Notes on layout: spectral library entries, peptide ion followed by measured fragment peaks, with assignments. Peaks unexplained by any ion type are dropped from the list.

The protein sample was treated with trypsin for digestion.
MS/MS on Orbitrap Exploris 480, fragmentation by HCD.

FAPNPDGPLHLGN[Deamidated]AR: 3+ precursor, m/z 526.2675
120.081 999 Imm-F
175.120 268 y1
191.118 382 a2
219.113 120 b2
246.154 909 y2
334.678 103 y6²⁺
418.206 299 y4
439.742 72 y8²⁺
468.256 531 y9²⁺
480.249 78 int. PDGPL
531.289 361 y5
565.295 325 y11-H2O²⁺
574.297 815 y11²⁺
622.809 75 y12-NH3²⁺
631.316 155 y12²⁺
668.349 342 y6
781.427 104 y7
935.509 182 y9
1050.534 78 y10
1147.584 84 y11
Confidence in the match: firm, 98%

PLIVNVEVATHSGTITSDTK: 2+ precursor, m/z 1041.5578
129.102 274 y1-H2O
183.150 267 a2
211.144 999 b2
248.161 284 y2
324.229 498 b3
423.301 172 b4
450.226 123 y4
537.338 223 b5
551.269 143 y5
636.413 214 b6
765.448 146 b7
879.946 102 y17²⁺
909.456 275 y9
1028.501 120 y10-H2O
1033.045 171 precursor-NH3²⁺
1046.521 185 y10
1147.552 272 y11
1173.681 96 b11
1218.592 537 y12
1317.678 354 y13
1428.690 116 y14-H2O
1446.707 394 y14
1545.779 249 y15
1642.786 287 y16-NH3
1659.813 430 y16
1758.901 234 y17
Confidence in the match: firm, 99%